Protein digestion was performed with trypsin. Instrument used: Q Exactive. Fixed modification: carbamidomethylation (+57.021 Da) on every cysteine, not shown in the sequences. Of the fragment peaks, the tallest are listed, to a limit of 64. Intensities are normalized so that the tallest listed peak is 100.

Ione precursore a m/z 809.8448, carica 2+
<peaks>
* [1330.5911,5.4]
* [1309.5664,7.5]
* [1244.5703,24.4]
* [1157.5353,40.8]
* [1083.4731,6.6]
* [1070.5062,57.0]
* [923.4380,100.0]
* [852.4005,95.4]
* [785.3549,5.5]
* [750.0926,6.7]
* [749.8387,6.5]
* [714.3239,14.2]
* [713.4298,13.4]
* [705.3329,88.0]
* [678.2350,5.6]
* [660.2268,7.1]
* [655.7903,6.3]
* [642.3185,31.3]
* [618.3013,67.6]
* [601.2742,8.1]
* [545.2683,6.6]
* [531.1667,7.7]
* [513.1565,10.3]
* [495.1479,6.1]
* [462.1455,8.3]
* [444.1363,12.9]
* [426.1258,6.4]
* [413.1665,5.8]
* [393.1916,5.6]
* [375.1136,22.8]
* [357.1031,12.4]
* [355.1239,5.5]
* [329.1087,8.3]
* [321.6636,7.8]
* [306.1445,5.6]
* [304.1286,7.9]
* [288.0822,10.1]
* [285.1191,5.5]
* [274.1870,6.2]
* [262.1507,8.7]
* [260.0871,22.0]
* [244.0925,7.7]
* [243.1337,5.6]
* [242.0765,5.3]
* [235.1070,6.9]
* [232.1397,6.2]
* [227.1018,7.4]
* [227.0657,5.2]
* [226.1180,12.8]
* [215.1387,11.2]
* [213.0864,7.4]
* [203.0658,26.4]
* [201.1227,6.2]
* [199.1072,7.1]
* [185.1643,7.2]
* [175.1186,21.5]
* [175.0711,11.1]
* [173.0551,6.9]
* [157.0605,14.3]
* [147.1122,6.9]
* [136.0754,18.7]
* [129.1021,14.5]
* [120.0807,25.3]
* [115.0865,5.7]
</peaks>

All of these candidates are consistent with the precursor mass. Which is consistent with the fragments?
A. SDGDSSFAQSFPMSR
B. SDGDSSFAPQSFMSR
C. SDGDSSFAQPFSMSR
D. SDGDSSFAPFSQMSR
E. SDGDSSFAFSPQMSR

E fits best. b and y ions matched to peaks: 12 for A, 12 for B, 12 for C, 12 for D and 14 for E.

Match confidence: 99%
Labelled peaks: y8 923.4380, y7 852.4005, y6 705.3329, y5 618.3013, y9 1070.5062, y10 1157.5353, b2 203.0658, immonium F 120.0807, y11 1244.5703, b4 375.1136, b3 260.0871, y1 175.1186, b5-H2O 444.1363, PQ internal 226.1180, b4-H2O 357.1031, a2 175.0711, DGD internal 288.0822, y2 262.1507, b5 462.1455, y5-NH3 601.2742, b6-H2O 531.1667, DG internal 173.0551, SF internal 235.1070, b7-H2O 678.2350, SFA internal 306.1445, y3 393.1916, b3-H2O 242.0765